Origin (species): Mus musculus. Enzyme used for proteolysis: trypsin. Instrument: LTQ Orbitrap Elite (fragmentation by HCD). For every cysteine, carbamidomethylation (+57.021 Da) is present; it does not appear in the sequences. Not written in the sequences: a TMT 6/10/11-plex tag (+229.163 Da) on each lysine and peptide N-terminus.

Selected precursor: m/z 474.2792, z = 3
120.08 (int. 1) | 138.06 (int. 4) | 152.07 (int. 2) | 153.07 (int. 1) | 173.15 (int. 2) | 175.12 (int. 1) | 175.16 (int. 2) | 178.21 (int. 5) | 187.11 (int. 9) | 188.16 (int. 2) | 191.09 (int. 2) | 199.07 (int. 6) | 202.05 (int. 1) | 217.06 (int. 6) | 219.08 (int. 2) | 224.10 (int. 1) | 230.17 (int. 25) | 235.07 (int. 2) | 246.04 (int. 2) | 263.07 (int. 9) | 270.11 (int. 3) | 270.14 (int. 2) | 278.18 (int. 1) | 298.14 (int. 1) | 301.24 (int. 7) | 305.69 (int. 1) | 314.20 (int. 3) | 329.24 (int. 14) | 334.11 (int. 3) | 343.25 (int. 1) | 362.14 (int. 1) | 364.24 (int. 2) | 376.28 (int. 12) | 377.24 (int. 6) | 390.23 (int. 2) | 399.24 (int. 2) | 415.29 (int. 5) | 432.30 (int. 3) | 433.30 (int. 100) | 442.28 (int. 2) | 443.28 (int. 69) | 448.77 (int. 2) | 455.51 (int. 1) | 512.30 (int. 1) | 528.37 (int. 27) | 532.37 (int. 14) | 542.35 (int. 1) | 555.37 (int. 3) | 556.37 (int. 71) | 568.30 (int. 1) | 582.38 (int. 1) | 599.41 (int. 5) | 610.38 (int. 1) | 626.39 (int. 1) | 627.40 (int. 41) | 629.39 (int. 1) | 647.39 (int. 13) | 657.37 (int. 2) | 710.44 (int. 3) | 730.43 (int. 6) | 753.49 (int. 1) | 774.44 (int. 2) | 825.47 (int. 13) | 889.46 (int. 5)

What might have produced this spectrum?
VNLAM[Oxidation]DVGK (firm)

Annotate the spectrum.
y2	433.30
b3	556.37
b2	443.28
b4	627.40
a3	528.37
intact tag	230.17
b1	329.24
y3	532.37
y4	647.39
b6-CH4SO	825.47
y1	376.28
internal-M[Oxidation]D	263.07
a1	301.24
y5-CH4SO	730.43
a2	415.29
b6	889.46
a4	599.41
internal-AM[Oxidation]D	334.11
b5-CH4SO	710.44
internal-AM[Oxidation]	219.08
internal-M[Oxidation]D-CO	235.07
b5	774.44
internal-AM[Oxidation]-CO	191.09
internal-M[Oxidation]DV	362.14
b4-NH3	610.38

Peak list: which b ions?
b1, b2, b3, b4, b5 and b6.

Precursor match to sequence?
m/z (calc) = 474.2793; error = -0.3 ppm.